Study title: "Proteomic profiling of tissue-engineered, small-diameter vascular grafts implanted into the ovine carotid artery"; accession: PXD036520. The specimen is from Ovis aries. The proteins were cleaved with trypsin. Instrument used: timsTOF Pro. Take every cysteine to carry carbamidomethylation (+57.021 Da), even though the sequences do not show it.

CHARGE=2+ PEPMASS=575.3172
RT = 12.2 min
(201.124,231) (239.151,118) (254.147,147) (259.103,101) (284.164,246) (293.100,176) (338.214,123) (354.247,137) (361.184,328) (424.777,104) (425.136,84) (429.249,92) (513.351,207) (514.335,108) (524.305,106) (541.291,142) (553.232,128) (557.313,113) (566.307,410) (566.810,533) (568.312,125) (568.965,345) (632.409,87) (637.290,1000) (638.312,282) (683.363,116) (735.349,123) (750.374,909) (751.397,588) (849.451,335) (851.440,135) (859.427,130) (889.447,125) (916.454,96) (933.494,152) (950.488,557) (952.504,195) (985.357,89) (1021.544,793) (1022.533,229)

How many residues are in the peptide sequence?
10 residues long.

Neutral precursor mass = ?
It is 1148.620 Da, since (m/z − 1.00728) × 2 gives that value.

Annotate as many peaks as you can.
361.184  y3 +GER
637.290  y5 +FE
750.374  y6 +I
849.451  y7 +V
950.488  y8 +T
1021.544  y9 +A
284.164  b3-NH3
566.307  p-H2O^2
566.810  p-NH3^2
201.124  TV internal

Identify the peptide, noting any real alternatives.
KATVIFEGER
Estimated probability: 99%

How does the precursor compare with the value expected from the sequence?
The calculated m/z equals 575.3168; accordingly, the error equals +0.8 ppm.